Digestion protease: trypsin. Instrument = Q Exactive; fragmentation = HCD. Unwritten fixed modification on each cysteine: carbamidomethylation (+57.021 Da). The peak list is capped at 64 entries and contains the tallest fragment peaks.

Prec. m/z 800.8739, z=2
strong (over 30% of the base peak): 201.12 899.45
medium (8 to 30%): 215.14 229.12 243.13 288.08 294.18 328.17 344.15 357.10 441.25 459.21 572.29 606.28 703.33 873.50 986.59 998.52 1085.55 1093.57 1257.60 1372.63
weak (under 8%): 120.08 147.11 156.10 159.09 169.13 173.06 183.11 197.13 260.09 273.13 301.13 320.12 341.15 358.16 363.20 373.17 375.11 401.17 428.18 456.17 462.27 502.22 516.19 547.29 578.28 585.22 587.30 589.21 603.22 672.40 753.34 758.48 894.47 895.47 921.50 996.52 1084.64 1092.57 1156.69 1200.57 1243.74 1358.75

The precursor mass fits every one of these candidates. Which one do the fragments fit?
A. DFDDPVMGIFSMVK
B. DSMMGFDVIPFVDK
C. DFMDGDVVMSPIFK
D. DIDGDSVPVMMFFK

Which one? D, DIDGDSVPVMMFFK.

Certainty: 0.99
Annotated peaks:
120.08 → imm(F)
147.11 → y1
169.13 → int(VP-CO)
173.06 → int(DG)
197.13 → int(VP)
201.12 → a2
229.12 → b2
260.09 → int(GDS)
288.08 → int(DGD)
294.18 → y2
328.17 → int(PVM)
344.15 → b3
373.17 → a4
375.11 → int(DGDS)
401.17 → b4
441.25 → y3
459.21 → int(PVMM)
516.19 → b5
572.29 → y4
585.22 → b6-H2O
603.22 → b6
606.28 → int(PVMMF)
703.33 → y5
753.34 → int(PVMMFF)
899.45 → y7
998.52 → y8
1085.55 → y9
1200.57 → y10
1257.60 → y11
1372.63 → y12
Probable co-eluting peptide: NWGDVSVFGDLDPTGEFVVSTR (3+, m/z 799.72): b2 301.13, y3 363.20, y4 462.27, y8 894.47, y10 1092.57